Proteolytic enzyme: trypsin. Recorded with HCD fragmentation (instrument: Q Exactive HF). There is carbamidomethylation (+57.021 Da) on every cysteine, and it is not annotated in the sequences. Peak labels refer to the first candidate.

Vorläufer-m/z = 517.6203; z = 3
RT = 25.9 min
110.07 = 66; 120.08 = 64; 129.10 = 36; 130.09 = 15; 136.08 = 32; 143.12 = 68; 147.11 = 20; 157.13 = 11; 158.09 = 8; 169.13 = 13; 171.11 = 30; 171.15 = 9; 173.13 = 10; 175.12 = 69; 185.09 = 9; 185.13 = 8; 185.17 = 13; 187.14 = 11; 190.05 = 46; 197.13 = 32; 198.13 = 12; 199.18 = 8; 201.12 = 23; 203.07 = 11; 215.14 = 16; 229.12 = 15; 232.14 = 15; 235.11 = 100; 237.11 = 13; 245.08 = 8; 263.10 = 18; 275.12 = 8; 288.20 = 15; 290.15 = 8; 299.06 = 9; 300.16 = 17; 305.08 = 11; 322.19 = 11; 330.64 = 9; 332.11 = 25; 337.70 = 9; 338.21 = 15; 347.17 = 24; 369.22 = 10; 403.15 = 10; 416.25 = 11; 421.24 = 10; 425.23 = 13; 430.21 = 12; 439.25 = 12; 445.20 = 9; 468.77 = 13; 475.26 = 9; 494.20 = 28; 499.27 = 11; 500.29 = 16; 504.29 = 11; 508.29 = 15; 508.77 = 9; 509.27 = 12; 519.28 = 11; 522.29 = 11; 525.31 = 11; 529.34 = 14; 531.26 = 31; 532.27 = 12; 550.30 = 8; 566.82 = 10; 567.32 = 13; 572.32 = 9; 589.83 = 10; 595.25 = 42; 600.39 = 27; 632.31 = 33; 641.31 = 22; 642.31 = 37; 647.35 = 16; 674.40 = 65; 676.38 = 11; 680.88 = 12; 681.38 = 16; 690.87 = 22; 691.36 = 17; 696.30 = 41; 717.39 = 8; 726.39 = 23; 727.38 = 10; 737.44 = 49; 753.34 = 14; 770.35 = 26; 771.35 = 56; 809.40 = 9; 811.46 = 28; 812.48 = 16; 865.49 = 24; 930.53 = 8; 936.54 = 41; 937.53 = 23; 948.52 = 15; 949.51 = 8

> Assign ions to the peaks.
175.12 = y1+ +R, 288.20 = y2+ +L, 529.34 = y4+ +LQ, 600.39 = y5+ +A, 737.44 = y6+ +H, 369.22 = y6++, 865.49 = y7+ +Q, 936.54 = y8+ +A, 468.77 = y8++, 525.31 = y9++ +I, 589.83 = y10++ +E, 647.35 = y11++ +D, 690.87 = y12++ +S, 726.39 = y13++ +A, 171.11 = b2+ +VA, 632.31 = b12++, 158.09 = y1-NH3+, 717.39 = y13-H2O++, 143.12 = a2+, 322.19 = int HAL, 332.11 = int SDE, 403.15 = int ASDE, 110.07 = imm. H

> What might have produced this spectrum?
{"VASDEIAQHALQLR": "99%"}

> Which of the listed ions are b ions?
b2 and b12.